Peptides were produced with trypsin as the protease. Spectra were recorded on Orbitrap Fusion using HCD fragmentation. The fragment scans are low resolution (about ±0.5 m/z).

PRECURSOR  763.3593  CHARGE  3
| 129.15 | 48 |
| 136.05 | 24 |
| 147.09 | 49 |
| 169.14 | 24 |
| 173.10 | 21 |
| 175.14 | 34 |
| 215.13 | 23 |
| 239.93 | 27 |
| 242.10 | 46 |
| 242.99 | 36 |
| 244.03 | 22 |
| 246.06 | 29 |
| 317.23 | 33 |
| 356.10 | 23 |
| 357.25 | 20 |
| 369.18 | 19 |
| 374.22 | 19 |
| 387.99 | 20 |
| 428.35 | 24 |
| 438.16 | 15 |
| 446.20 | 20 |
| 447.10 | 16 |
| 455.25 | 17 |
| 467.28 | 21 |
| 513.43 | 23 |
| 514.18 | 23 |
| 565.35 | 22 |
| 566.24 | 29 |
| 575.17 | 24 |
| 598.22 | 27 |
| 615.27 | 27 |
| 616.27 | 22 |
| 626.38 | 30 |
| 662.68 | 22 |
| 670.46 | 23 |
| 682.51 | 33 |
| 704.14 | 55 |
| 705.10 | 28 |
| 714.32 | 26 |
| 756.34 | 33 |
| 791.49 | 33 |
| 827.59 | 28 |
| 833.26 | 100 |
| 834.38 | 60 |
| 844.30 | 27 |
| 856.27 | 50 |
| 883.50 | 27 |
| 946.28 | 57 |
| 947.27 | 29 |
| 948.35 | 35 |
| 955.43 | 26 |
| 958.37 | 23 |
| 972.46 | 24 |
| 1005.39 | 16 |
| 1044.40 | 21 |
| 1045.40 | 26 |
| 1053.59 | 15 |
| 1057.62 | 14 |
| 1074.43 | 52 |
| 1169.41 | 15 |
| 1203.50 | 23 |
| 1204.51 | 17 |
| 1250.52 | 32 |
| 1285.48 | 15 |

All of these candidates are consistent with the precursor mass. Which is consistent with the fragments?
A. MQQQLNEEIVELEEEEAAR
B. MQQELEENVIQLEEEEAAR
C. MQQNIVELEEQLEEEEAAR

Which one? C, MQQNIVELEEQLEEEEAAR. How many b and y ions does each candidate match? 9 for A, 10 for B and 13 for C.

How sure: 0.99
Fragment ions: y1 at 175.14 | b2-H2O at 242.10 | y2 at 246.06 | y3 at 317.23 | b3 at 387.99 | y4 at 446.20 | y5 at 575.17 | b5-NH3 at 598.22 | b5 at 615.27 | b11-H2O^2 at 662.68 | y6 at 704.14 | y6+i at 705.10 | b6 at 714.32 | y7 at 833.26 | y7+i at 834.38 | y8 at 946.28 | y8+i at 947.27 | b18^2 at 1057.62 | y9 at 1074.43 | y10 at 1203.50 | y10+i at 1204.51